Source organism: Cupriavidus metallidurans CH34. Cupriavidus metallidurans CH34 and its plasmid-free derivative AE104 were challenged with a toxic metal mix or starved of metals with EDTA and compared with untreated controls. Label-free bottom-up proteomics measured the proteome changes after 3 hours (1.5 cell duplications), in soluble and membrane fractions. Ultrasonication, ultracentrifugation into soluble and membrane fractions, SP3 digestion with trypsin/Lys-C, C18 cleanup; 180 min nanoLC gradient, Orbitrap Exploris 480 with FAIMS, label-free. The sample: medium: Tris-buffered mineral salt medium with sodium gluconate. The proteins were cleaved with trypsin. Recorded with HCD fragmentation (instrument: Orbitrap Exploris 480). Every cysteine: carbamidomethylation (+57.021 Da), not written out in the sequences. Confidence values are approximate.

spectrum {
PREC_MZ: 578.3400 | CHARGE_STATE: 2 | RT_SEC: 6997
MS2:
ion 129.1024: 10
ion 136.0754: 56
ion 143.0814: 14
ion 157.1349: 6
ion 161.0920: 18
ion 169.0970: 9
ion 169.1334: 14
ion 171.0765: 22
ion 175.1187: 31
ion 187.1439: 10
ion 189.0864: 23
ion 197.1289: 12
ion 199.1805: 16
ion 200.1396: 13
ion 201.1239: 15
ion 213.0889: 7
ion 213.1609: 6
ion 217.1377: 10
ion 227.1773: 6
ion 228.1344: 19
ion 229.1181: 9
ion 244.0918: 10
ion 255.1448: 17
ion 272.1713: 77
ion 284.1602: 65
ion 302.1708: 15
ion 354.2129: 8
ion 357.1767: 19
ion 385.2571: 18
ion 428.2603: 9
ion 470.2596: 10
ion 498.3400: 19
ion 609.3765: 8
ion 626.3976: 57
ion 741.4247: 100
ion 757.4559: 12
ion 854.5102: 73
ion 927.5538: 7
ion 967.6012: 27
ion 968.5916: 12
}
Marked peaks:
175.1187 → y1
272.1713 → y2
385.2571 → y3
498.3400 → y4
626.3976 → y5
741.4247 → y6
854.5102 → y7
967.6012 → y8
189.0864 → b2
302.1708 → b3
255.1448 → y2-NH3
609.3765 → y5-NH3
171.0765 → b2-H2O
284.1602 → b3-H2O
161.0920 → a2
199.1805 → internal LL-CO
201.1239 → internal LD-CO
227.1773 → internal LL
229.1181 → internal LD
244.0918 → internal DQ
357.1767 → internal LDQ
470.2596 → internal LLDQ
Putative peptide: STLLDQLIPR
ID confidence: 0.99
Formula: C51H90N14O16; Precursor mass error: -0.4 ppm; Explained intensity: 74%; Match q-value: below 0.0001; Source protein: Molybdopterin-guanine dinucleotide biosynthesis protein B (mobB, Q1LRF8); Species: Cupriavidus metallidurans; Stretches of unproven order: S1-T2